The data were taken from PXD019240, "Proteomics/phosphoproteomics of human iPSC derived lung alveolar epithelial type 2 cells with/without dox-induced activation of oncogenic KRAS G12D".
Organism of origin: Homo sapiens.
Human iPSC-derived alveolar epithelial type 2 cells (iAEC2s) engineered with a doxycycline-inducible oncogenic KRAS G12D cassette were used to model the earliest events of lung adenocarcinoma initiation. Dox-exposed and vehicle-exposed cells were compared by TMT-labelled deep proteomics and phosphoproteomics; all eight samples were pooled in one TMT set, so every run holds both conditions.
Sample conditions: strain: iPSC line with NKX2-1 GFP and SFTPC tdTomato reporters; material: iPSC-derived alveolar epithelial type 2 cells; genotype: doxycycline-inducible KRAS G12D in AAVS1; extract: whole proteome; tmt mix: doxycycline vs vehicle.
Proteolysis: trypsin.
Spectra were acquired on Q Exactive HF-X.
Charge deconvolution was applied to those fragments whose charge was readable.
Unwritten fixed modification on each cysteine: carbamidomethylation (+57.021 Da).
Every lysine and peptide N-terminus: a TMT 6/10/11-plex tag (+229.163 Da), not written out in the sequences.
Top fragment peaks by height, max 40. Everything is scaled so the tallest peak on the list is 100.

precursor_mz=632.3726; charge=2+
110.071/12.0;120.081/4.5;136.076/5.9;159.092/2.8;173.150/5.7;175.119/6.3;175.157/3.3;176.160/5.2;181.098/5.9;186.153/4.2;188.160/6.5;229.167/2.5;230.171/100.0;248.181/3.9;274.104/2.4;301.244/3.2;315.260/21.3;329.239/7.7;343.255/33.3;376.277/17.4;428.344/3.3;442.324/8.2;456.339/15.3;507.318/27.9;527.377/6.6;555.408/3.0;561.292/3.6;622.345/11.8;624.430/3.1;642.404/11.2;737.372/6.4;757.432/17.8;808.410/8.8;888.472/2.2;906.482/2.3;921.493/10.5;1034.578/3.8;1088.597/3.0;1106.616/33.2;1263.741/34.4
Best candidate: LLADDMK
Assignment confidence: 0.99
PTMs: only the fixed ones
Chemical formula: C50[13C]8H100N10[15N]2O16S
Calculated monoisotopic mass: 1262.7310 Da
Precursor error: -0.3 ppm
Backbone bonds with an ion: 6 of 6
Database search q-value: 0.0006
Protein match: Long-chain-fatty-acid--CoA ligase 5 (ACSL5, Q9ULC5)
Residues: 335-341
Taxon: Homo sapiens
Precursor neutral mass: 1262.731 Da
Order not fixed by the main ion series: none
Explained peaks:
230.171	intact tag
315.260	a1
343.255	b1
376.277	y1
428.344	a2
456.339	b2
507.318	y2
527.377	b3
622.345	y3
642.404	b4
737.372	y4
757.432	b5
808.410	y5
888.472	b6
921.493	y6
1263.741	prec